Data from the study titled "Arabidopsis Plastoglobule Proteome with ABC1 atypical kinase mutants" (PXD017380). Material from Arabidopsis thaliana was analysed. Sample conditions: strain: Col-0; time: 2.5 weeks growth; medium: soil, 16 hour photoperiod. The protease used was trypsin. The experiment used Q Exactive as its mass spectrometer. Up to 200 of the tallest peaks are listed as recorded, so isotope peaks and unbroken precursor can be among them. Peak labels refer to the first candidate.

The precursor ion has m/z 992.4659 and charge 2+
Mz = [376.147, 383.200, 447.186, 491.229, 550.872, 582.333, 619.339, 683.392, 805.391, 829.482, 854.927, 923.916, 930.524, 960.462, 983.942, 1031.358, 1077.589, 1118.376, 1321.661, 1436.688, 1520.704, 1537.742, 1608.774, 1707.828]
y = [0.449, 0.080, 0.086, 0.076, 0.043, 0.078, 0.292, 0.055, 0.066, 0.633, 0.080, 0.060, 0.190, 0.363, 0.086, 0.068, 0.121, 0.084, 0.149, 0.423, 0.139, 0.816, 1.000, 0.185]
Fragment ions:
376.147: b3
447.186: b4
619.339: y5
829.482: y7
930.524: y8
960.462: parent-CH4SO^2
983.942: parent-NH3^2
1077.589: y9
1321.661: y11
1436.688: y12
1520.704: y13-NH3
1537.742: y13
1608.774: y14
1707.828: y15
ID: M[Oxidation]EVATDEDFTPIKQDTK
Est. probability: 0.99
Chemical formula: C84H134N20O33S
Calculated monoisotopic mass: 1982.9143 Da
Backbone bonds with an ion: 9 of 16
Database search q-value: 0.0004